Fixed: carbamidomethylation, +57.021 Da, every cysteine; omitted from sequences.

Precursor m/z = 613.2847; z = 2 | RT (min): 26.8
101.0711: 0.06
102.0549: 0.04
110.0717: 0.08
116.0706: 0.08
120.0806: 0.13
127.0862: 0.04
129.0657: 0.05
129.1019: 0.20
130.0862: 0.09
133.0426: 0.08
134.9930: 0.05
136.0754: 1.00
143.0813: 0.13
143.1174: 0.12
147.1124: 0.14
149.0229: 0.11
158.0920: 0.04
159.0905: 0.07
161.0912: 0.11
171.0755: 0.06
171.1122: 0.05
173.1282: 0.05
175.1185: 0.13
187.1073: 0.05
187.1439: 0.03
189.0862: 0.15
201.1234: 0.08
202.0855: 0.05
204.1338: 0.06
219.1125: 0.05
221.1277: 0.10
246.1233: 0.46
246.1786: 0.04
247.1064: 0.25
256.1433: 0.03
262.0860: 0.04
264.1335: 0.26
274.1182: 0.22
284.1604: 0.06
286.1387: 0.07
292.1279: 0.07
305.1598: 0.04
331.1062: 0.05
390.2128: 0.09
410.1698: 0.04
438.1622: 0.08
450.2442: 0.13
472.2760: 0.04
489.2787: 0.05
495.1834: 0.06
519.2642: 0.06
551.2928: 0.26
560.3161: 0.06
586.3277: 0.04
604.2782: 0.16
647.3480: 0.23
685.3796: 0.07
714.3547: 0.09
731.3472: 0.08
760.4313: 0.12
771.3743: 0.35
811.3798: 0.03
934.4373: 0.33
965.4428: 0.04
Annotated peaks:
y1 175.1185
y4 450.2442
y5 551.2928
y6 714.3547
y7 771.3743
y8 934.4373
b2 292.1279
y1-17 158.0920
y2-17 305.1598
b2-18 274.1182
b3-17 438.1622
b4-17 495.1834
a1 101.0711
a2 264.1335
prec-18^2 604.2782
GA internal 129.0657
AF internal 219.1125
immonium F 120.0806
immonium Y 136.0754
Proposed sequence: QYYGYTGAFR (firm)
Modifications: none
Chemical formula: C58H76N14O16
Intensity explained: 47%
Backbone bonds with an ion: 6 of 9
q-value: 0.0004

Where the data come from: Sample origin: Salmo salar. Sample details: material: blood serum. The proteins had been digested by trypsin. Measured on Q Exactive (HCD).